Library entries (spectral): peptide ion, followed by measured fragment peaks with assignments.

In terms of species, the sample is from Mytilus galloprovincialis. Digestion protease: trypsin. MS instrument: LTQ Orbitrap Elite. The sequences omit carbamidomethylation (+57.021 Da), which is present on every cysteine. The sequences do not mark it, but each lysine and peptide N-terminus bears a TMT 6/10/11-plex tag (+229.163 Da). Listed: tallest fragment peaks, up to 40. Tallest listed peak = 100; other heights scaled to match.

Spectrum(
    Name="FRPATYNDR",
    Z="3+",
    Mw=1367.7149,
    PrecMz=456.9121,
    peaks=[(110.07, 7), (112.09, 9, "imm R-NH3"), (115.09, 7), (116.07, 5), (120.08, 11, "imm F"), (136.08, 21, "imm Y"), (140.08, 4), (141.10, 4), (158.09, 7, "y1-NH3"), (175.12, 41, "y1"), (230.17, 34, "cleaved tag"), (253.24, 80), (255.25, 6), (257.25, 100), (259.26, 7), (259.27, 99), (273.12, 4, "y2-NH3"), (287.15, 6), (290.15, 4, "y2"), (349.24, 5, "a1"), (376.28, 6), (377.24, 7, "b1"), (387.16, 9, "y3-NH3"), (394.26, 10), (404.19, 10, "y3"), (473.24, 6), (488.32, 9), (491.32, 6), (515.31, 5), (516.31, 44, "b2-NH3"), (567.25, 23, "y4"), (668.30, 21, "y5"), (684.40, 9, "b4-NH3"), (739.34, 15, "y6"), (757.44, 4), (819.36, 5, "y7-NH3"), (836.39, 40, "y7"), (975.45, 4, "y8-NH3"), (1019.72, 4), (1037.48, 4)]
)
ID confidence: very strong, 99%